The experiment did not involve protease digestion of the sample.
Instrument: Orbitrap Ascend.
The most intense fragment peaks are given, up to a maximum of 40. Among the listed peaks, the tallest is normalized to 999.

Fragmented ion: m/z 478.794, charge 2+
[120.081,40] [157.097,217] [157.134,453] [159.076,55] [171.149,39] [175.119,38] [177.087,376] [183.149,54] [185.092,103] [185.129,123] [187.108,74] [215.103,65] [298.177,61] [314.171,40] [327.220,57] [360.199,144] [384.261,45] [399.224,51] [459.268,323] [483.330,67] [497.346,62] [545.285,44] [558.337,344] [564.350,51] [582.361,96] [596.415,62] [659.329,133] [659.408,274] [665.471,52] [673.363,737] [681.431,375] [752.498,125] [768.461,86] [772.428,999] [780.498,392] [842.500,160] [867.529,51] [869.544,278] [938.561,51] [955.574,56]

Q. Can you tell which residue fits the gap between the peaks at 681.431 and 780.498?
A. Observed difference: 99.067. Matching residue: valine (V). Residue mass: 99.068.

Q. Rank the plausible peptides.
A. SPIGKVVVSA
Estimated probability: 99%
Runners-up: none in contention

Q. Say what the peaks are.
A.
mz,ion
177.087,y2
659.408,y7
869.544,y9
185.092,b2
298.177,b3
582.361,b6
681.431,b7
780.498,b8
867.529,b9
159.076,y2-H2O
564.350,b6-H2O
157.097,a2
384.261,internal GKVV
Probably co-isolated: AIVDVVANR/2 at m/z 478.78, with y1 175.119, b2 185.129, y3 360.199, b4 399.224, y4 459.268, y5 558.337, y6 673.363, y7 772.428